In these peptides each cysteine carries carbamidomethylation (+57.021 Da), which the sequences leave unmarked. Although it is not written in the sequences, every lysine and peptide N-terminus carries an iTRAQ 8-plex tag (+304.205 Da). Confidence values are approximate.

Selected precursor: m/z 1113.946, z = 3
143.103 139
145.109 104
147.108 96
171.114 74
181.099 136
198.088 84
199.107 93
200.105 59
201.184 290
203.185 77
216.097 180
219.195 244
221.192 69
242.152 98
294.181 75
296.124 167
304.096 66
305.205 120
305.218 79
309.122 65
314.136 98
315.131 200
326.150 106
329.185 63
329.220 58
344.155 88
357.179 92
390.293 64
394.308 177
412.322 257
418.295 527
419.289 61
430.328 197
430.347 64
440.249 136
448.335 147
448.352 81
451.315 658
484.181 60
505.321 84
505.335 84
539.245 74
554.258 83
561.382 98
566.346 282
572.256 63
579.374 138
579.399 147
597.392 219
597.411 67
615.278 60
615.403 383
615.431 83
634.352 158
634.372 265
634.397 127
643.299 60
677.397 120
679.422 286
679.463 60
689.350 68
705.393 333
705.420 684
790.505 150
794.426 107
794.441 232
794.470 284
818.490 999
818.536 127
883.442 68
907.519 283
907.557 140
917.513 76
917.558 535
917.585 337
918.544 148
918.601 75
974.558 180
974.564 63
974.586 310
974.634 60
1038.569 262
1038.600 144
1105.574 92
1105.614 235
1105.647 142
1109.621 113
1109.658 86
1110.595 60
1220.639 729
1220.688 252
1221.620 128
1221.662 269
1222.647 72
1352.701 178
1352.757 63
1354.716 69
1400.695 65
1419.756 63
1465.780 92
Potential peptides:
#1 ISEALVGMDPTLQSQIDQAMIDLDK, probability 99%
Mods: only the fixed ones | Molecular formula: C130[13C]14H243N35[15N]2O48S2 | Explained intensity: 44% | Backbone bonds with an ion: 18 of 24 | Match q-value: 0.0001 | Neutral mass: 3338.816 Da | Stretches of unproven order: P10-Q15, D17-Q18
Fragment matches: 296.124 -> int. DPT-18, 304.096 -> int. GMD, 314.136 -> int. DPT, 315.131 -> int. DQA, 344.155 -> int. QSQ, 418.295 -> b1, 440.249 -> int. PTLQ, 451.315 -> y1, 505.335 -> b2, 566.346 -> y2, 634.372 -> b3, 679.422 -> y3, 705.420 -> b4, 794.470 -> y4, 818.490 -> b5, 907.557 -> y5, 917.558 -> b6, 974.586 -> b7, 1038.569 -> y6, 1105.614 -> b8, 1109.621 -> y7, 1220.639 -> b9, 1352.701 -> y9, 1465.780 -> y10

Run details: Taxon: Arachis hypogaea. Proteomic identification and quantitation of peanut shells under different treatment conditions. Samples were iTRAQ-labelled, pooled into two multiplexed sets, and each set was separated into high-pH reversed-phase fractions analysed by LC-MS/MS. Sample details: run type: fraction series; material: shell; extract: high-pH reversed-phase peptide fraction; itraq channels: mixed treatment conditions. Digested with trypsin. Instrument used: TripleTOF 5600.